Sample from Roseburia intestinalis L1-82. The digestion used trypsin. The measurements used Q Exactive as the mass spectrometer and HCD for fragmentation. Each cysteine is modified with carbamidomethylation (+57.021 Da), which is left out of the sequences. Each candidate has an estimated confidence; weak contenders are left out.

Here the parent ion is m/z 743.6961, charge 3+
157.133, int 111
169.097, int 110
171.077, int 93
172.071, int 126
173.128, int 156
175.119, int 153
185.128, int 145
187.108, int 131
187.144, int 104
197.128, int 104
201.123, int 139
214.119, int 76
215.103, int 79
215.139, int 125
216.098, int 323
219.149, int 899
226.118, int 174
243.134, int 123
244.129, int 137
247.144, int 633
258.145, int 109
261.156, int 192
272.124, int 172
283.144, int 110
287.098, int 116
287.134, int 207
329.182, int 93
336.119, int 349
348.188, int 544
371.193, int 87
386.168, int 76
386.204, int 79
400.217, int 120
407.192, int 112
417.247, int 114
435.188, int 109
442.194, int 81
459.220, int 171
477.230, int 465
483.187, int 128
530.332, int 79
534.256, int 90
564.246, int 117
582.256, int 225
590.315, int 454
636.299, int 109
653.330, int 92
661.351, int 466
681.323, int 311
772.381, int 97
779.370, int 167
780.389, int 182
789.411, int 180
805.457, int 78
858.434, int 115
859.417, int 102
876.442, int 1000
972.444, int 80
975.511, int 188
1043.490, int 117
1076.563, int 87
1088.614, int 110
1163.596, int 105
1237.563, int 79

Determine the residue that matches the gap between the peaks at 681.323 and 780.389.
The gap amounts to 99.066; the matching residue is valine (V) at residue mass 99.068.

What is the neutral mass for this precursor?
It is 2228.066 Da, since (m/z − 1.00728) × 3 gives that value.

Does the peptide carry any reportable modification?
The answer is no.

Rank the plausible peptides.
1. VFYGDVVNGDSTVSQAIESNK	confident

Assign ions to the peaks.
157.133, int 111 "internal AI-CO"
169.097, int 110 "internal VS-H2O"
171.077, int 93 "?"
172.071, int 126 "internal NG"
173.128, int 156 "internal TV-CO"
175.119, int 153 "?"
185.128, int 145 "internal AI"
187.108, int 131 "internal VS"
187.144, int 104 "?"
197.128, int 104 "?"
201.123, int 139 "internal TV"
214.119, int 76 "internal VN"
215.103, int 79 "internal DV"
215.139, int 125 "internal IE-CO"
216.098, int 323 "internal SQ"
219.149, int 899 "a2"
226.118, int 174 "?"
243.134, int 123 "internal IE"
244.129, int 137 "y2-NH3"
247.144, int 633 "b2"
258.145, int 109 "?"
261.156, int 192 "y2"
272.124, int 172 "internal GDV"
283.144, int 110 "?"
287.098, int 116 "internal NGD"
287.134, int 207 "internal SQA"
329.182, int 93 "?"
336.119, int 349 "internal YGD"
348.188, int 544 "y3"
371.193, int 87 "internal GDVV"
386.168, int 76 "internal VNGD"
386.204, int 79 "y7-H2O^2"
400.217, int 120 "internal SQAI"
407.192, int 112 "?"
417.247, int 114 "?"
435.188, int 109 "internal YGDV"
442.194, int 81 "?"
459.220, int 171 "y4-H2O"
477.230, int 465 "y4"
483.187, int 128 "internal FYGD"
530.332, int 79 "?"
534.256, int 90 "?"
564.246, int 117 "b5-H2O"
582.256, int 225 "b5"
590.315, int 454 "y5"
636.299, int 109 "?"
653.330, int 92 "a6"
661.351, int 466 "y6"
681.323, int 311 "b6"
772.381, int 97 "y7-NH3"
779.370, int 167 "?"
780.389, int 182 "b7"
789.411, int 180 "y7"
805.457, int 78 "?"
858.434, int 115 "y8-H2O"
859.417, int 102 "y8-NH3"
876.442, int 1000 "y8"
972.444, int 80 "?"
975.511, int 188 "y9"
1043.490, int 117 "?"
1076.563, int 87 "y10"
1088.614, int 110 "?"
1163.596, int 105 "y11"
1237.563, int 79 "?"